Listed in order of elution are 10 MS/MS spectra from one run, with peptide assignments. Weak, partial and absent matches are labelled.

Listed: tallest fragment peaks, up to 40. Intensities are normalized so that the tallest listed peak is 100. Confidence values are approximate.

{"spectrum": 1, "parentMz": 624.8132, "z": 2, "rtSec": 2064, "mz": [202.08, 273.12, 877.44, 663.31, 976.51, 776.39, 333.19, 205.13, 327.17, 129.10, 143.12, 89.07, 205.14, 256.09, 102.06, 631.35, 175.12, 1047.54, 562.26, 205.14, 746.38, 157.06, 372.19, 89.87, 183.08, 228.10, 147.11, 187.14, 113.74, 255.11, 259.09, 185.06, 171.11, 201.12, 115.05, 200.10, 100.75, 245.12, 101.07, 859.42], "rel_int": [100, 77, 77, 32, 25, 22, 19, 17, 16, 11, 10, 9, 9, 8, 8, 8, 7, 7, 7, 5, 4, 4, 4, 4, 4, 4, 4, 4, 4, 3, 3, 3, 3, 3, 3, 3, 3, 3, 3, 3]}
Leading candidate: SNAVTITNDTGR
Confidence in the match: 75%
Fragment assignments:
ion	m/z
internal-AV-CO	143.12
internal-AV	171.11
y1	175.12
b2-NH3	185.06
internal-VT	201.12
b2	202.08
a3	245.12
b3-H2O	255.11
b3-NH3	256.09
b3	273.12
y3	333.19
b4	372.19
y5	562.26
y6	663.31
y7	776.39
y8-H2O	859.42
y8	877.44
y9	976.51
y10	1047.54

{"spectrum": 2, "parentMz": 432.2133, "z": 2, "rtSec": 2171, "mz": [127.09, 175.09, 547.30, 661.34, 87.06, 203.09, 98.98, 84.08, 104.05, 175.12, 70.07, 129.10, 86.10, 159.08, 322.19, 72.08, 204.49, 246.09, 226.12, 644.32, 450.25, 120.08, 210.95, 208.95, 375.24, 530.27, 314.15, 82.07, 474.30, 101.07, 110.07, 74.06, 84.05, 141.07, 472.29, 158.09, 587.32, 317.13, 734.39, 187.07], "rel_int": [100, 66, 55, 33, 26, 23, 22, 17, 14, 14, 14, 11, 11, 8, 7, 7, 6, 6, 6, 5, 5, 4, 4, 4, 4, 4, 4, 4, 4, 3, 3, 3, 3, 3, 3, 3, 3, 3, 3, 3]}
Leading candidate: AMNPQFR
Confidence in the match: 99%
PTMs: none
Chemical formula: C37H58N12O10S
Termini: one end was not made by the enzyme
Order not shown by the fragments: A1-M2
Fragment assignments:
ion	m/z
P immonium	70.07
Q-NH3 immonium	84.05
N immonium	87.06
Q immonium	101.07
M immonium	104.05
F immonium	120.08
y1-NH3	158.09
a2	175.09
y1	175.12
b2	203.09
internal-PQ	226.12
internal-MN	246.09
b3	317.13
y2	322.19
y3	450.25
y4-NH3	530.27
y4	547.30
y5-NH3	644.32
y5	661.34

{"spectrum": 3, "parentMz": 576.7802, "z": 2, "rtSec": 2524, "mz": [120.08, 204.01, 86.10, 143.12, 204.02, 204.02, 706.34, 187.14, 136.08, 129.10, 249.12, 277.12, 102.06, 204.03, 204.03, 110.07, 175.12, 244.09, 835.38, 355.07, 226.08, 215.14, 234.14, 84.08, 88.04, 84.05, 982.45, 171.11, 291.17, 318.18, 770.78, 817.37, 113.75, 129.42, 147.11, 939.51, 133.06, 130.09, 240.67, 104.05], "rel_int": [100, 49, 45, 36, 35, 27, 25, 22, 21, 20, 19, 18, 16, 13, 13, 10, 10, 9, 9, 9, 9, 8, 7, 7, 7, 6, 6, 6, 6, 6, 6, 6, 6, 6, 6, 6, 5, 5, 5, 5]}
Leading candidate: GLFEGQETGSK
Confidence in the match: 99%
PTMs: none
Chemical formula: C49H77N13O19
Termini: one end was not made by the enzyme
Order not shown by the fragments: G1-L2, G5-T8
Fragment assignments:
ion	m/z
E-H2O immonium	84.05
K-NH3 immonium	84.08
L/I immonium	86.10
E immonium	102.06
F immonium	120.08
y1-H2O	129.10
y1-NH3	130.09
a2	143.12
y1	147.11
b2	171.11
y2	234.14
internal-FE-CO	249.12
internal-FE	277.12
y3	291.17
b3	318.18
y7	706.34
y8-H2O	817.37
y8	835.38
y9	982.45

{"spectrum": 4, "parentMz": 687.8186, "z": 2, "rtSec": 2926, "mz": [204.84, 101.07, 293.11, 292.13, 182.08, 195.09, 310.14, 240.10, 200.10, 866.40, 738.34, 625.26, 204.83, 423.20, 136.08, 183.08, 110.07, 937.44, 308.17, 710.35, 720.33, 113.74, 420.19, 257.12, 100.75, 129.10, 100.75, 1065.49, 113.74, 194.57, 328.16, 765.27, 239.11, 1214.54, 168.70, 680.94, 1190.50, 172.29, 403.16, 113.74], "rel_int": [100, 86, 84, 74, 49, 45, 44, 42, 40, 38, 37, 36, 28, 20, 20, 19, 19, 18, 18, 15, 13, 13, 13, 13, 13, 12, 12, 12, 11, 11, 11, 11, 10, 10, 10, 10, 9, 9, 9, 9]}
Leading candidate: GHLDDSLQAQQY
Confidence in the match: 99%
PTMs: none
Chemical formula: C58H87N17O22
Termini: one end was not made by the enzyme
Order not shown by the fragments: G1-H2, D5-S6
Fragment assignments:
ion	m/z
Q immonium	101.07
H immonium	110.07
Y immonium	136.08
y1	182.08
b2	195.09
internal-QA	200.10
internal-QQ	257.12
y2-H2O	292.13
y2-NH3	293.11
b3	308.17
y2	310.14
internal-QAQ	328.16
y3-H2O	420.19
b4	423.20
b6	625.26
a7	710.35
b7-H2O	720.33
b7	738.34
b8	866.40
b9	937.44
b10	1065.49

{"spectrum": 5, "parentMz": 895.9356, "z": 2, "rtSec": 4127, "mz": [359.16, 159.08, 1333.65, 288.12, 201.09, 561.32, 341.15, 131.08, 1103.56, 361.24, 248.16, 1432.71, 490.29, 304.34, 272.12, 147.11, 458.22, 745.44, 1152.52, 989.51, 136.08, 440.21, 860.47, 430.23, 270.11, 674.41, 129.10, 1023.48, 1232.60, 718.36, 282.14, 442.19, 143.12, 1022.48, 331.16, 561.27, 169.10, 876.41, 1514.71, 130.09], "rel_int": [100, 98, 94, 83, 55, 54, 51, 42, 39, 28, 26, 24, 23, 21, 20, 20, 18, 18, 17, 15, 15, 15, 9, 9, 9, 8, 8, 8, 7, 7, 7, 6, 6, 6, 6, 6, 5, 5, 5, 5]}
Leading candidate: SAEAVTENEDAIAELTK
Confidence in the match: 99%
PTMs: none
Chemical formula: C74H123N19O32
Termini: one end was not made by the enzyme
Order not shown by the fragments: S1-A2
Fragment assignments:
ion	m/z
y1-H2O	129.10
y1-NH3	130.09
a2	131.08
y1	147.11
b2	159.08
internal-AE	201.09
y2	248.16
b3-H2O	270.11
internal-AEA	272.12
b3	288.12
a4	331.16
b4-H2O	341.15
b4	359.16
y3	361.24
a5	430.23
b5-H2O	440.21
b5	458.22
y4	490.29
y5	561.32
y6	674.41
y7	745.44
y8	860.47
y9	989.51
y10	1103.56
y11	1232.60
y12	1333.65
y13	1432.71

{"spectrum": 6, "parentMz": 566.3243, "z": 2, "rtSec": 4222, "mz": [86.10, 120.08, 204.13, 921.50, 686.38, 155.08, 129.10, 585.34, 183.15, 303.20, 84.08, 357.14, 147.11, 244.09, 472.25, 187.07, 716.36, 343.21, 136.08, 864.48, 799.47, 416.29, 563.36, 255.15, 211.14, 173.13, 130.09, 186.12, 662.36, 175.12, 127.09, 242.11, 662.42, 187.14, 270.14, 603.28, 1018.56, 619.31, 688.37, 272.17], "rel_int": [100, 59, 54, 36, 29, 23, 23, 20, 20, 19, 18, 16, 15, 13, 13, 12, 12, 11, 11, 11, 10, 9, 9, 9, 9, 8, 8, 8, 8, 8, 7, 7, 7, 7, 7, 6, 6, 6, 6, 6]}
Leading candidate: LPGSDVFLVGK
Confidence in the match: 99%
PTMs: none
Chemical formula: C53H86N12O15
Termini: one end was not made by the enzyme
Order not shown by the fragments: S4-D5
Fragment assignments:
ion	m/z
K-NH3 immonium	84.08
L/I immonium	86.10
F immonium	120.08
internal-PG-CO	127.09
y1-H2O	129.10
y1-NH3	130.09
y1	147.11
internal-PG	155.08
a2	183.15
y2-H2O	186.12
y2	204.13
b2	211.14
internal-PGS	242.11
y3	303.20
internal-PGSD	357.14
y4	416.29
y5	563.36
internal-PGSDVF	603.28
y6	662.42
a7	688.37
b7	716.36
y8	864.48
y9	921.50
y10	1018.56

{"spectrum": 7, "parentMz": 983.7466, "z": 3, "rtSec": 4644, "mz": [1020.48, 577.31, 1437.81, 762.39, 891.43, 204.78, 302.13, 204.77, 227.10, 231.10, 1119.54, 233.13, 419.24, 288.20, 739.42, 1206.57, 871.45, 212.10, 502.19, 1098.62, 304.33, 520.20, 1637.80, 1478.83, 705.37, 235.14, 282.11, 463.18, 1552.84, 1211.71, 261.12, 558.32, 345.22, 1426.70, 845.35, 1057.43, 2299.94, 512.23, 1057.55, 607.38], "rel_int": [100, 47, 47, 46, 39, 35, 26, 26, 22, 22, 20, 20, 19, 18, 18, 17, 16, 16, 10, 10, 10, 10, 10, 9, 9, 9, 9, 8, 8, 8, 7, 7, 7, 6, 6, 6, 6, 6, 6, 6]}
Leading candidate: C[+57.0215]DSPYGPWTEWSDC[+57.0215]SVEEGQGTMIR isolated at M+2
Confidence in the match: 90%
PTMs: carbamidomethylation on C1 and carbamidomethylation on C14
Chemical formula: C124H179N33O45S3
Order not shown by the fragments: C1-C14, G21-T22, I24-R25
Fragment assignments:
ion	m/z
internal-TE	231.10
internal-PY-CO	233.13
internal-PY	261.12
y2	288.20
y3	419.24
internal-DSPY	463.18
y5	577.31
y6	705.37
y7	762.39
y8	891.43
y9	1020.48
y10	1119.54
y11	1206.57

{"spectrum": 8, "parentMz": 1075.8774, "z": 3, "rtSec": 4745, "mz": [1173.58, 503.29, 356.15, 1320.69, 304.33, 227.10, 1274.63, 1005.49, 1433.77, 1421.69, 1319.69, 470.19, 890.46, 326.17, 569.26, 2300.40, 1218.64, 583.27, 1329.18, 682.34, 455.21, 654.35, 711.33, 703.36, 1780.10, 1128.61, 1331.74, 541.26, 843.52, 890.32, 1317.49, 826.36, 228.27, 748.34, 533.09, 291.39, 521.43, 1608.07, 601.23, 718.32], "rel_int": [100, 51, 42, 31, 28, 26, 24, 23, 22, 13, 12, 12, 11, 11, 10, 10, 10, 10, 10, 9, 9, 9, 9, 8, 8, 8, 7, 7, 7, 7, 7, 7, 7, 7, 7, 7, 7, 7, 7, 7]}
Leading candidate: VPEQ[+0.9840]NLQDIASRPQNIFTPASSVNDLSQR
Confidence in the match: 75%
Also possible: VPEQN[+0.9840]LQDIASRPQNIFTPASSVNDLSQR 15%
Same sequence; the site is what is uncertain.
Fragment assignments, assuming the first:
ion	m/z
internal-PE	227.10
b3	326.17
internal-PEQ[+0.9840]	356.15
b4	455.21
internal-PEQ[+0.9840]N	470.19
y4	503.29
a5	541.26
b5	569.26
internal-PEQ[+0.9840]NL	583.27
a6	654.35
b6	682.34
internal-PEQ[+0.9840]NLQ	711.33
y9	1005.49
y11	1173.58
y12	1274.63
y24++	1329.18
y13	1421.69

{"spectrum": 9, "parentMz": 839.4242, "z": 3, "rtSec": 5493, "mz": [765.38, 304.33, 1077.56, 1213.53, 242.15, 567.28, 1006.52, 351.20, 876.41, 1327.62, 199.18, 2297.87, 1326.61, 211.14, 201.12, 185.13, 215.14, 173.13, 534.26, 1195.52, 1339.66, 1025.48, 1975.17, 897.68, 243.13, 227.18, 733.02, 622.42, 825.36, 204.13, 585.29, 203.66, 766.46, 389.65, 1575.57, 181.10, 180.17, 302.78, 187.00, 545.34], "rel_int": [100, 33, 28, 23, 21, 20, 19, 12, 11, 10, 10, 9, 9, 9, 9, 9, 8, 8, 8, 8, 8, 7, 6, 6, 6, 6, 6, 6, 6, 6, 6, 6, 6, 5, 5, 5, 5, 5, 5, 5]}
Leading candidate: unassigned

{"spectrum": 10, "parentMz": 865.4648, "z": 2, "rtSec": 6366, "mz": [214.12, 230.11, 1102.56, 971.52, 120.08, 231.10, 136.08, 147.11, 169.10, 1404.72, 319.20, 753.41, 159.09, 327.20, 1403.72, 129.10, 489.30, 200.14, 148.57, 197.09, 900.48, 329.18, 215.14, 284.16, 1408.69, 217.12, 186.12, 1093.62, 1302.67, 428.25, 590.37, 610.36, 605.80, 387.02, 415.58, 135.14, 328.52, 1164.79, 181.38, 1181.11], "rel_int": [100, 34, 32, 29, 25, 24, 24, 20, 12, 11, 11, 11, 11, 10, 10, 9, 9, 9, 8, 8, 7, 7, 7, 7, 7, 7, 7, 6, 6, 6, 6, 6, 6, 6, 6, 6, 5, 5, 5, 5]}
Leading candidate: VNITSIMAFYTGITAK
Confidence in the match: 99%
PTMs: none
Chemical formula: C79H128N18O23S
Order not shown by the fragments: V1-N2, S5-I6, Y10-T11, G12-I13, T14-A15
Fragment assignments:
ion	m/z
F immonium	120.08
y1-H2O	129.10
Y immonium	136.08
y1	147.11
a2	186.12
b2-NH3	197.09
y2-H2O	200.14
b2	214.12
internal-IT	215.14
y3	319.20
b3	327.20
internal-NIT	329.18
b4	428.25
y5	489.30
b6-H2O	610.36
y7	753.41
y8	900.48
y9	971.52
y10	1102.56
y12	1302.67
y13	1403.72
y13 isotope	1404.72

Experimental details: The proteins were cleaved with trypsin. Tandem mass spectra were obtained on Q Exactive.